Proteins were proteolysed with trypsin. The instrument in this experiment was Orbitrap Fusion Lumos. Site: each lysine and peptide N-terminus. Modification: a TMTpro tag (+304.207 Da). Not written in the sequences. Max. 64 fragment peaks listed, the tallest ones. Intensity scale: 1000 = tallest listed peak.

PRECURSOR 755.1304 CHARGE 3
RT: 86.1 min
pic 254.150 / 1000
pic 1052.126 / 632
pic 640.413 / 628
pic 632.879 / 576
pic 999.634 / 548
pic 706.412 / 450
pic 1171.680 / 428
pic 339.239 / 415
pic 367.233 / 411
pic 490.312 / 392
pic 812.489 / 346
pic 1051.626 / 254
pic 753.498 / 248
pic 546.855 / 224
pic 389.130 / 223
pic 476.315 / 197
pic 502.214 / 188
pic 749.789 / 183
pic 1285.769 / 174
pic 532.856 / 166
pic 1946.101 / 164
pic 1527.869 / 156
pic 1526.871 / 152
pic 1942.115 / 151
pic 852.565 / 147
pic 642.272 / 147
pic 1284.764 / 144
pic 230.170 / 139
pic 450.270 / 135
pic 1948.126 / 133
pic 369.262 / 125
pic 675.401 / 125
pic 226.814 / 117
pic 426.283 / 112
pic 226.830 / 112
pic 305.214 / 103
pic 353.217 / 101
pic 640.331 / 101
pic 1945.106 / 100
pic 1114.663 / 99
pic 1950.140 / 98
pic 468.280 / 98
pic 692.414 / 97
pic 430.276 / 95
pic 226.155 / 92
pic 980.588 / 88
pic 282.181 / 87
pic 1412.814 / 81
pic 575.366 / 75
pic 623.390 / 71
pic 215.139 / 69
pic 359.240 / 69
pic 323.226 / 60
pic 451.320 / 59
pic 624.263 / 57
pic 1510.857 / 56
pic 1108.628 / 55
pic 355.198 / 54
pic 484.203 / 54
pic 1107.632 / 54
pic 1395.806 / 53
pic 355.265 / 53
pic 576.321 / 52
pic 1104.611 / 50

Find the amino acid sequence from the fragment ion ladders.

At charge 3+, a precursor m/z of 755.1304 gives a neutral mass of 2262.369 Da.

y ions, from the C-terminus, starting at water plus a proton (19.018):
y(n) 359.240: +340.222 = residues left unassigned
y(n) 430.276: +71.036 = A
y(n) 640.413: +210.137 = perhaps L/I + P (order unknown)
y(n) 753.498: +113.085 = L/I
y(n) 852.565: +99.067 = V
y(n) 999.634: +147.069 = F
y(n) 1114.663: +115.029 = D
y(n) 1171.680: +57.017 = G
y(n) 1284.764: +113.084 = L/I
y(n) 1412.814: +128.050 = Q
y(n) 1526.871: +114.057 = N
Step from the last y ion to MH+: 736.51 = K(+304.21) with the terminal +304.21

From these steps alone: KNQLGDFVL<210.137>A<340.222>. Each L may be isoleucine.

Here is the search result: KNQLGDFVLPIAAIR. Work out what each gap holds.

Gap 210.137 -> PI (210.137)
Gap 340.222 -> AIR (340.222)
Whole peptide: calculated 2262.371 Da, measured 2262.369.

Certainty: 99%
Fragment assignments: 282.181 PIA internal | 305.214 intact tag | 353.217 PIAA internal | 359.240 y(3) | 369.262 b(1)^2 | 426.283 b(2)^2 | 430.276 y(4) | 490.312 b(3)^2 | 546.855 b(4)^2 | 575.366 b(5)^2 | 623.390 y(6)-17 | 632.879 b(6)^2 | 640.413 y(6) | 706.412 b(7)^2 | 753.498 y(7) | 812.489 b(9)^2 | 852.565 y(8) | 999.634 y(9) | 1114.663 y(10) | 1171.680 y(11) | 1284.764 y(12) | 1285.769 y(12)+i | 1395.806 y(13)-17 | 1412.814 y(13) | 1526.871 y(14) | 1527.869 y(14)+i